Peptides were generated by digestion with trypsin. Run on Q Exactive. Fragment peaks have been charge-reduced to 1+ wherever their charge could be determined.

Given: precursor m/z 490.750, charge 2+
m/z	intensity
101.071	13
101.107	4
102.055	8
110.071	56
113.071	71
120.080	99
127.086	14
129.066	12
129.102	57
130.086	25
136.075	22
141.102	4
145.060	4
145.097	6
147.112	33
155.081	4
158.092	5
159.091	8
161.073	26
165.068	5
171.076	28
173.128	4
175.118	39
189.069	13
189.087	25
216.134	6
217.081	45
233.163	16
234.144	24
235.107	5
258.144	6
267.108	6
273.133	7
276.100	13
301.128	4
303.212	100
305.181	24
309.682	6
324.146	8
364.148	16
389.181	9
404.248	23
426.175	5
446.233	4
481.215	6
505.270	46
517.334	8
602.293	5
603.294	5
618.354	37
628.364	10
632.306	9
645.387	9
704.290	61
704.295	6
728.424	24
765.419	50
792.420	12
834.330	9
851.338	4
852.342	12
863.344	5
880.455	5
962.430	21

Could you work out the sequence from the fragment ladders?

At charge 2+, a precursor m/z of 490.750 gives a neutral mass of 979.485 Da.

y ladder, starting at 19.018 for water plus a proton, read from the C-terminus:
y1 147.112: +128.094 = K
y2 234.144: +87.032 = S
y3 305.181: +71.037 = A
y4 404.248: +99.067 = V
y5 517.334: +113.086 = L/I
y6 645.387: +128.053 = Q
y7 792.420: +147.033 = M(+15.99)
Gap from the last y ion to MH+: 188.07 = maybe G + M, or S + T; order not shown

Result: [gap 188.07]M(ox)QLVASK, incomplete where a mass is shown. Read L as L or I.

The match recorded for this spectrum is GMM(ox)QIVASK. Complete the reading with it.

188.07: GM, 188.062 by calculation
Calculated mass 979.483 Da; observed 979.485 Da.

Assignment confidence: 0.99
Ions assigned:
147.112  y1+
234.144  y2+
305.181  y3+
404.248  y4+
517.334  y5+
645.387  y6+
792.420  y7+
189.069  b2+
129.102  y1-H2O+
130.086  y1-NH3+
216.134  y2-H2O+
628.364  y6-NH3+
728.424  y7-CH4SO+
161.073  a2+
101.071  imm(Q)
101.107  imm(K)